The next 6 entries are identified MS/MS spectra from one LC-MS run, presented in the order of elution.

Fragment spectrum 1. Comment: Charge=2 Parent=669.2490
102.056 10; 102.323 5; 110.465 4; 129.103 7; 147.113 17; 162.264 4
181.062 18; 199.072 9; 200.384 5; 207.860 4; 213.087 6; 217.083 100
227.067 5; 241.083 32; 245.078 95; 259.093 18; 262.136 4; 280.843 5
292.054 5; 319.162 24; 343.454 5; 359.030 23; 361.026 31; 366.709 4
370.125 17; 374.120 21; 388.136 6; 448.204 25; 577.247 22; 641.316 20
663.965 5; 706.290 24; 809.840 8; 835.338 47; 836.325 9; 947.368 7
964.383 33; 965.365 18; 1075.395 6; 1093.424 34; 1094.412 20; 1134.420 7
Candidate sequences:
1) DEEEEEEEGDK - 0.99
Modifications: none
Calculated mass: 1336.4790 Da
Precursor mass error: +3.3 ppm
Bond coverage: 8 of 10
Protein: Sickle tail protein homolog (KIAA1217, Q5T5P2)
Residues: 1122-1132
Observed mass: 1336.483 Da
Order not shown by the fragments: D1-E2, G9-D10
Assignments: imm E at 102.056 | y1-18 at 129.103 | y1 at 147.113 | a2 at 217.083 | b2-18 at 227.067 | int(EE-18) at 241.083 | b2 at 245.078 | int(EE) at 259.093 | y3 at 319.162 | int(EEE-18) at 370.125 | b3 at 374.120 | int(EEE) at 388.136 | y4 at 448.204 | y5 at 577.247 | y6 at 706.290 | y7 at 835.338 | y8 at 964.383 | y9 at 1093.424

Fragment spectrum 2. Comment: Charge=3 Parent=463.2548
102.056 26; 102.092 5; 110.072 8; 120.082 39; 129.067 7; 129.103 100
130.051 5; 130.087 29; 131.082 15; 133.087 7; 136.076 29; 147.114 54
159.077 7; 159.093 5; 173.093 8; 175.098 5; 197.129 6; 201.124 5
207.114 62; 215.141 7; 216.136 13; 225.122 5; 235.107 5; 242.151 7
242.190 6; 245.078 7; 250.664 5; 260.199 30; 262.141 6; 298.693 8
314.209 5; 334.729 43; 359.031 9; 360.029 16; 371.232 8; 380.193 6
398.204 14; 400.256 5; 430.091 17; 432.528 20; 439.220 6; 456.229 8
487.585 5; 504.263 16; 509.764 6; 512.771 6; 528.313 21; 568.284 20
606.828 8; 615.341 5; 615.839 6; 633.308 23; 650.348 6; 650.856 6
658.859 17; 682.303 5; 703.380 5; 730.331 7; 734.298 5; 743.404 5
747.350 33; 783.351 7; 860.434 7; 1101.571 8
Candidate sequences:
1) ASKLQLNEDELK - 0.99
Modifications: none
Calculated mass: 1386.7355 Da
Precursor mass error: +5.1 ppm
Bond coverage: 10 of 11
Protein: Polypeptide N-acetylgalactosaminyltransferase 4 (GALNT4, Q8N4A0)
Residues: 80-91
Observed mass: 1386.743 Da
Order not shown by the fragments: D9-E10
Assignments: imm E at 102.056 | y1-18 at 129.103 | y1-17 at 130.087 | a2 at 131.082 | y1 at 147.114 | b2 at 159.077 | y2 at 260.199 | y3-18 at 371.232 | b4 at 400.256 | y4 at 504.263 | b5 at 528.313 | y10-17^2 at 606.828 | y10^2 at 615.341 | y10^2 13C at 615.839 | y5 at 633.308 | y11-17^2 at 650.348 | y11^2 at 658.859 | y6-17 at 730.331 | y6 at 747.350 | y7 at 860.434 | y9 at 1101.571

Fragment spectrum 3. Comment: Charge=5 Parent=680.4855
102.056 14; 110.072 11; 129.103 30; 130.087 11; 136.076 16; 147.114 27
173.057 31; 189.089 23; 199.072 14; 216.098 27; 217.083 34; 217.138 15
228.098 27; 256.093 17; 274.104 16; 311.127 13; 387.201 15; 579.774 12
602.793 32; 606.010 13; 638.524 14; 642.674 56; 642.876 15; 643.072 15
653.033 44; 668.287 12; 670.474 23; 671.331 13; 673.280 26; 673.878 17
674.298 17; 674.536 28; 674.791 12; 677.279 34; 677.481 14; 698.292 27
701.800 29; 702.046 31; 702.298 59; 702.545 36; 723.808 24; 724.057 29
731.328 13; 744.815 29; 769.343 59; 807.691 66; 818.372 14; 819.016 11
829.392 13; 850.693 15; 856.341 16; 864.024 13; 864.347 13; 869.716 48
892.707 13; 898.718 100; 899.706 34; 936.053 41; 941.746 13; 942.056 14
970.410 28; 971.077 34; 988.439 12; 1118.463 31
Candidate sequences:
1) DGTDTSQSGEDGGC[Carbamidomethyl]WQREREDSGDAEAHAFK - 0.90
Modifications: carbamidomethylation on C14
Calculated mass: 3397.3774 Da
Precursor mass error: +4.0 ppm
Bond coverage: 11 of 30
Protein: Bromodomain-containing protein 7 (BRD7, Q9NPI1)
Residues: 258-288
Observed mass: 3397.391 Da
Order not shown by the fragments: D1-G2, D4-T5, S6-Q7, C14-D24, A25-F30
Assignments: imm E at 102.056 | imm H at 110.072 | y1-18 at 129.103 | y1-17 at 130.087 | y1 at 147.114 | b2 at 173.057 | b3-18 at 256.093 | b3 at 274.104 | y7^2 at 387.201 | y18^3 at 731.328 | y20^3 at 769.343 | y21^3 at 807.691 | y22^3 at 850.693 | y23^3 at 869.716 | y24^3 at 898.718 | y26^3 at 970.410

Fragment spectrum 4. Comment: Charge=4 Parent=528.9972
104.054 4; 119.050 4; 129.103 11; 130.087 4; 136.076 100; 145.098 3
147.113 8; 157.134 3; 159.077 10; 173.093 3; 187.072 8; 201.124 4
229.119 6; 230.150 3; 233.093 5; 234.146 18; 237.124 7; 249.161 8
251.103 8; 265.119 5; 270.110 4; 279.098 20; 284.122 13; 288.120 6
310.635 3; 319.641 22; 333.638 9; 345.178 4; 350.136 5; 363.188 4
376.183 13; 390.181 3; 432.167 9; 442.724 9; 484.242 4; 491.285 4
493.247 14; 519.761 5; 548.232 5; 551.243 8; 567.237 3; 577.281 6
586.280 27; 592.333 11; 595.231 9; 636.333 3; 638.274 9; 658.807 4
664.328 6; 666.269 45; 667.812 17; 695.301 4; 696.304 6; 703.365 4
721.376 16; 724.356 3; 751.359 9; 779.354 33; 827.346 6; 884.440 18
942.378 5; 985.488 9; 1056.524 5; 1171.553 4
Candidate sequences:
1) DC[Carbamidomethyl]RYALYDATYETKESK - 0.99
Modifications: carbamidomethylation on C2
Calculated mass: 2111.9470 Da
Precursor mass error: +6.0 ppm
Bond coverage: 14 of 16
Observed mass: 2111.960 Da
Order not shown by the fragments: D1-R3
Assignments: y1-18 at 129.103 | y1-17 at 130.087 | imm Y at 136.076 | y1 at 147.113 | int(DA-28) at 159.077 | y3-18^2 at 173.093 | int(DA) at 187.072 | int(TK) at 230.150 | y2 at 234.146 | int(TY-28) at 237.124 | int(YD-28) at 251.103 | int(TY) at 265.119 | int(DAT-18) at 270.110 | int(YD) at 279.098 | int(DAT) at 288.120 | b5^2 at 333.638 | y3-18 at 345.178 | int(YDA) at 350.136 | y3 at 363.188 | b6^2 at 390.181 | b3 at 432.167 | y7^2 at 442.724 | y8-18^2 at 484.242 | y4 at 491.285 | y8^2 at 493.247 | y9-18^2 at 519.761 | int(C[Carbamidomethyl]RYA) at 551.243 | a4 at 567.237 | y10-18^2 at 577.281 | y10^2 at 586.280 | y5 at 592.333 | b4 at 595.231 | a5 at 638.274 | y11-18^2 at 658.807 | b5 at 666.269 | y11^2 at 667.812 | y6-18 at 703.365 | y6 at 721.376 | y12^2 at 724.356 | y13-17^2 at 751.359 | b6 at 779.354 | y7 at 884.440 | y8 at 985.488 | y9 at 1056.524 | y10 at 1171.553

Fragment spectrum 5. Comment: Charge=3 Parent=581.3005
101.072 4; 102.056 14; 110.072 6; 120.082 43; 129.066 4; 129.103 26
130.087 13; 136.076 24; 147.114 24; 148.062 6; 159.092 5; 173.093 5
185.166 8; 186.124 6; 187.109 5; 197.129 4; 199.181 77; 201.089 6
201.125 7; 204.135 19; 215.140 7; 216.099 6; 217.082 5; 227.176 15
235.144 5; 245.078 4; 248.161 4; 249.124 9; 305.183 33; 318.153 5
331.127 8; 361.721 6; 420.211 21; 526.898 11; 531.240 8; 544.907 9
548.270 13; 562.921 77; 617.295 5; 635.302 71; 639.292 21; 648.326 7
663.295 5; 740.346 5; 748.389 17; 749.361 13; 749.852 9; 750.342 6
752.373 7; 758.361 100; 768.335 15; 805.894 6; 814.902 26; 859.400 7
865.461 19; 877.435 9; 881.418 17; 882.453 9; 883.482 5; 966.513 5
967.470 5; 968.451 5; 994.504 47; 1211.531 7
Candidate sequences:
1) LIGRYFDEISQDTGK - 0.99
Modifications: none
Calculated mass: 1740.8683 Da
Precursor mass error: +6.5 ppm
Bond coverage: 10 of 14
Protein: Eukaryotic peptide chain release factor subunit 1 (ETF1, P62495)
Residues: 286-300
Observed mass: 1740.880 Da
Order not shown by the fragments: G3-D7
Assignments: imm Q at 101.072 | imm E at 102.056 | imm F at 120.082 | y1-18 at 129.103 | y1-17 at 130.087 | imm Y at 136.076 | y1 at 147.114 | y2-18 at 186.124 | y2-17 at 187.109 | a2 at 199.181 | int(IS) at 201.125 | y2 at 204.135 | int(SQ) at 216.099 | int(DT) at 217.082 | b2 at 227.176 | int(DE) at 245.078 | y3 at 305.183 | y6^2 at 318.153 | int(SQD) at 331.127 | y4 at 420.211 | y5-17 at 531.240 | y5 at 548.270 | y6-18 at 617.295 | y6 at 635.302 | y7 at 748.389 | y13-18^2 at 749.361 | y13-17^2 at 749.852 | y13^2 at 758.361 | y14-18^2 at 805.894 | y14^2 at 814.902 | b7 at 865.461 | y8 at 877.435 | a8 at 966.513 | b8 at 994.504

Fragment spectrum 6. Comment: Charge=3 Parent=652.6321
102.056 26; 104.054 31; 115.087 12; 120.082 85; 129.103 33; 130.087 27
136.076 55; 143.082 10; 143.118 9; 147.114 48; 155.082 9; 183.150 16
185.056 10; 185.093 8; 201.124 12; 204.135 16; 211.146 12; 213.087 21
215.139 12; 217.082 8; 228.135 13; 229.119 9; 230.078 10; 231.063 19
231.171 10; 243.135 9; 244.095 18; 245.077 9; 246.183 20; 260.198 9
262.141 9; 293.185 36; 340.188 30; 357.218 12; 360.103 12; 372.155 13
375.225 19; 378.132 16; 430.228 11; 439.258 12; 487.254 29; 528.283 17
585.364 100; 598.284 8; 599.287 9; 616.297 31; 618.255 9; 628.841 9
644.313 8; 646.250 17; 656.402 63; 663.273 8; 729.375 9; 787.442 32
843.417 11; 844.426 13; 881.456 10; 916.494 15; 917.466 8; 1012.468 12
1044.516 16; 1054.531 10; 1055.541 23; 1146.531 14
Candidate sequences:
1) AANDAGYFN[Deamidated]DEMAPIEVK - 0.99
Modifications: deamidation on N9
Calculated mass: 1954.8619 Da
Precursor mass error: +6.4 ppm
Bond coverage: 10 of 17
Protein: 3-ketoacyl-CoA thiolase, mitochondrial (ACAA2, P42765)
Residues: 192-209
Observed mass: 1954.874 Da
Order not shown by the fragments: N3-D4, A5-Y7, N9-E11, P14-I15
Assignments: imm E at 102.056 | imm M at 104.054 | a2 at 115.087 | imm F at 120.082 | y1-18 at 129.103 | y1-17 at 130.087 | imm Y at 136.076 | b2 at 143.082 | y1 at 147.114 | int(PI-28) at 183.150 | int(EV-28) at 201.124 | int(PI) at 211.146 | int(IE-28) at 215.139 | int(DE-28) at 217.082 | int(EV) at 229.119 | int(ND) at 230.078 | int(N[Deamidated]D) at 231.063 | int(IE) at 243.135 | int(DAG) at 244.095 | int(DE) at 245.077 | y2 at 246.183 | y5^2 at 293.185 | int(PIE) at 340.188 | y3-18 at 357.218 | int(N[Deamidated]DE) at 360.103 | b4 at 372.155 | y3 at 375.225 | int(FN[Deamidated]D) at 378.132 | int(PIEV) at 439.258 | y5 at 585.364 | b7-17 at 646.250 | y6 at 656.402 | b7 at 663.273 | y7 at 787.442 | y10 at 1146.531

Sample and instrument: Taxon: Homo sapiens. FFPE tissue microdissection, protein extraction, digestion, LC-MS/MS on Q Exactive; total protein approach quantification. Sample details: material: colorectal tissue, microdissected cells (FFPE); clinical group: adenoma. Proteins were proteolysed with trypsin. The peptide ions were fragmented by HCD.